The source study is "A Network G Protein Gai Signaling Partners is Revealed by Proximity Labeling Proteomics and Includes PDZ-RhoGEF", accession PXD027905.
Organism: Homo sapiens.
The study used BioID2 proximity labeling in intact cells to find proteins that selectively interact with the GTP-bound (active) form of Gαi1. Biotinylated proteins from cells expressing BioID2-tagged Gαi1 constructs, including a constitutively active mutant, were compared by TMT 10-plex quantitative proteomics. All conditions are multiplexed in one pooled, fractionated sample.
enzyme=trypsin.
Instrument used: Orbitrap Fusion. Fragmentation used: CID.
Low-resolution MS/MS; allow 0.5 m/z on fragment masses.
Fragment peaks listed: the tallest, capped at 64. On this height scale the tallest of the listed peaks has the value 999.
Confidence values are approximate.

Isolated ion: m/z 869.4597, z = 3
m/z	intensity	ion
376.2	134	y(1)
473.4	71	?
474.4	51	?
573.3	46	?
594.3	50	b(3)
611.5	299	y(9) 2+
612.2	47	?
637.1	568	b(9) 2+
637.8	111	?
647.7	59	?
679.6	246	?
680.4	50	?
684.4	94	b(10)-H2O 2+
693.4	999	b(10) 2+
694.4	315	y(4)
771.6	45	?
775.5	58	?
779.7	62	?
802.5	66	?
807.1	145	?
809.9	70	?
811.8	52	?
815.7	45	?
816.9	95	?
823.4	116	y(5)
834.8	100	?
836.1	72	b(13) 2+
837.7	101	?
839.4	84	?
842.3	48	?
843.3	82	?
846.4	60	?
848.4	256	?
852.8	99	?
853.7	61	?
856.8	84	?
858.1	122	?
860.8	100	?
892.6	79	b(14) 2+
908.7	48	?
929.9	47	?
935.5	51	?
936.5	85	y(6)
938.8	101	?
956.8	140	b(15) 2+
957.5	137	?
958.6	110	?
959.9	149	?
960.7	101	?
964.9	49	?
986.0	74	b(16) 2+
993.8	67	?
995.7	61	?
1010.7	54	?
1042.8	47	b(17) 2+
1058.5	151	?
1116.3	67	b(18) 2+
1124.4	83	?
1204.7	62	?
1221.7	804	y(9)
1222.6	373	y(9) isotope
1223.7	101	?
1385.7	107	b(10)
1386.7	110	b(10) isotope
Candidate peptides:
1) (tmt)-LNHNAAFM(ox)QIPMGLEGNFK(tmt) - 0.99
Elemental formula: C111[13C]8H186N28[15N]2O31S2
Precursor error: +0.8 ppm
Share of listed intensity explained: 54%
Protein match: Elongation factor G, mitochondrial (GFM1, Q96RP9)
Taxon: Homo sapiens
Precursor neutral mass: 2605.357 Da
Residues whose order the peaks leave open: L1-H3, N4-Q9, P11-G13